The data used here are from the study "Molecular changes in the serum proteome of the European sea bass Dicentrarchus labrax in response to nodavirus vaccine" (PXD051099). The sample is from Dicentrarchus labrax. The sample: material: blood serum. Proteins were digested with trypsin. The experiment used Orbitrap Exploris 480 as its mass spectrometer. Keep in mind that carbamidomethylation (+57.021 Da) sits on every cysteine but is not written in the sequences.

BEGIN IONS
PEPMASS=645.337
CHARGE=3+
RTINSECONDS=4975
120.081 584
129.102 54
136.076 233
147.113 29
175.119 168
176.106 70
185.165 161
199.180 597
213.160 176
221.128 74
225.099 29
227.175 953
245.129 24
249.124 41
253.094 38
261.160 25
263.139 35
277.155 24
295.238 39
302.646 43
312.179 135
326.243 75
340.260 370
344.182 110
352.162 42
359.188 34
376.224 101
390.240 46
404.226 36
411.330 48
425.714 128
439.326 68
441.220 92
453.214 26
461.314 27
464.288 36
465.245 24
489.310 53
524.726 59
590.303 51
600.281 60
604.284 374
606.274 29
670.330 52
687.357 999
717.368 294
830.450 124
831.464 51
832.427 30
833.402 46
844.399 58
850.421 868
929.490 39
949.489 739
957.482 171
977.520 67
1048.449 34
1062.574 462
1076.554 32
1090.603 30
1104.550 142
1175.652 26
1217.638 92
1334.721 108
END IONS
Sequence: FTVDHPFLFLIYEHR [secure]
Modified residues: none
Intensity explained: 31%
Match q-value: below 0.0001
Source protein: Serpin peptidase inhibitor, clade D (heparin cofactor), member 1 (serpind1, A0A8C4F9N2)
Residues: 477-491
Species: Dicentrarchus labrax
Observed mass: 1932.989 Da
Order taken from the database: F1-T2, V3-H5, P6-F7
Identified fragments:
- y1, 175.119
- y2, 312.179
- y3, 441.220
- y4, 604.284
- y4++, 302.646
- y5, 717.368
- y5++, 359.188
- y6, 830.450
- y7, 977.520
- y8, 1090.603
- y10, 1334.721
- b2, 249.124
- b5, 600.281
- b7, 844.399
- b8, 957.482
- b9, 1104.550
- b10, 1217.638
- a2, 221.128
- a8, 929.490
- a9, 1076.554
- VDH internal, 352.162
- LIY internal, 390.240
- F immonium, 120.081
- Y immonium, 136.076
Another precursor seems to contribute: LLIVYPWTQR/2 at m/z 644.87, with b2 227.175, b3 340.260, y3 404.226, b4 439.326, y4 590.303, y5 687.357, y6 850.421, y7 949.489, y8 1062.574, y9 1175.652